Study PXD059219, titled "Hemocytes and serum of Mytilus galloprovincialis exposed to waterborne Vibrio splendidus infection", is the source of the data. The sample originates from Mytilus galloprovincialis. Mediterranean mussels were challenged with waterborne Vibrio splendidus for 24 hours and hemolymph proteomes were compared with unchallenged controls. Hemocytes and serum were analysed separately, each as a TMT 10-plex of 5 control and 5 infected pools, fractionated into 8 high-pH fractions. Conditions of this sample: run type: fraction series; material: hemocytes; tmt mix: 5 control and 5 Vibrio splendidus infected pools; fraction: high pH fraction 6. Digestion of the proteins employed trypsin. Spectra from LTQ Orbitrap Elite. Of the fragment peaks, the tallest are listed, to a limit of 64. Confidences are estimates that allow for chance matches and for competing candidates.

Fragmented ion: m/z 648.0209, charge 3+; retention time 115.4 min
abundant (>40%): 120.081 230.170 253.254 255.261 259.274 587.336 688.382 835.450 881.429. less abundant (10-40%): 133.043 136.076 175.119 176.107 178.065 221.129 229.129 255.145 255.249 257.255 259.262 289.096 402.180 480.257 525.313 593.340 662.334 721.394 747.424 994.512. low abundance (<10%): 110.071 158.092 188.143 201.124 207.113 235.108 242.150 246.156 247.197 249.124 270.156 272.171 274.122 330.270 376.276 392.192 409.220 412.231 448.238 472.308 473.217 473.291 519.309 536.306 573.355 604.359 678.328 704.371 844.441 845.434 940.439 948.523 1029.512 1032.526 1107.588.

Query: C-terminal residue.
R = arginine.

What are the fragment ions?
175.119	y1
246.156	y2
409.220	y3
480.257	y4
593.340	y5
721.394	y6
881.429	y7
994.512	y8
1107.588	y9
249.124	b2
835.450	b5
158.092	y1-NH3
229.129	y2-NH3
392.192	y3-NH3
704.371	y6-NH3
221.129	a2
402.180	internal IC(cam)Q
473.217	internal C(cam)QIA
573.355	internal TNK(tmt)
587.336	internal NK(tmt)D
688.382	internal TNK(tmt)D
120.081	F immonium
133.043	C(cam) immonium
136.076	Y immonium
230.170	cleaved tag

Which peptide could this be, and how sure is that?
FTNK(tmt)DIIC(cam)QIAYAR - secure

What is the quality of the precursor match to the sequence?
The mass error is +3.3 ppm, as the calculated m/z is 648.0188.

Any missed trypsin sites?
Count: 1. Location: after K4.